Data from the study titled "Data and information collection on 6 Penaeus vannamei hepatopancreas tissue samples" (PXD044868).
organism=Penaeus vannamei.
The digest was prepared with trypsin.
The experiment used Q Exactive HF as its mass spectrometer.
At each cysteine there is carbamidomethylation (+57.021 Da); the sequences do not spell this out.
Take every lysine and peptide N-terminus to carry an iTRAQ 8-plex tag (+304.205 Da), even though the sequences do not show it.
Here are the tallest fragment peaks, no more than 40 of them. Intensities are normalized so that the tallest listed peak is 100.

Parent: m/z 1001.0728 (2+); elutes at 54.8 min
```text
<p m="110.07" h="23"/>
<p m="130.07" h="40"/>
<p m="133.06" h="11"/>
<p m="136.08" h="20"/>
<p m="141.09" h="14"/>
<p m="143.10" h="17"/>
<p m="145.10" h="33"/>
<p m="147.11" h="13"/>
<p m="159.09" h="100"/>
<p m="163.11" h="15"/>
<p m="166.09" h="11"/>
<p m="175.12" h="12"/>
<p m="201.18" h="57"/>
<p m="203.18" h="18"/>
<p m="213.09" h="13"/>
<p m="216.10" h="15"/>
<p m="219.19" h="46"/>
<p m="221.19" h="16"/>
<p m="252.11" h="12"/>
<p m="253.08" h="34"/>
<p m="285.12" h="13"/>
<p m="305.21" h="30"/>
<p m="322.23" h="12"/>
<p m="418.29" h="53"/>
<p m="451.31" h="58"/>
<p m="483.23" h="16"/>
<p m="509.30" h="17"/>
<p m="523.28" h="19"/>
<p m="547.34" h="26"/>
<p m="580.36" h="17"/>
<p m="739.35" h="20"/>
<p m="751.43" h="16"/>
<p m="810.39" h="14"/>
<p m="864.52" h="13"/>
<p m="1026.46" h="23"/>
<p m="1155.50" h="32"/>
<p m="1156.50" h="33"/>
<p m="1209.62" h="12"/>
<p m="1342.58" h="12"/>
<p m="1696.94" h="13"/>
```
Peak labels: 451.31 y1, 418.29 b1, 547.34 b2, 1209.62 b8, 305.21 cleaved tag
Assignment: IEGFLSEELVEK
P(correct): 0.99
Alternatives: -
Mods: only the fixed ones | Precursor error: +1.0 ppm | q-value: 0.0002 | Protein: SCP2 domain-containing protein (C7M84_020311, A0A3R7MHG5) | Protein's organism: Penaeus vannamei | Order taken from the database: G3-E8, L9-E11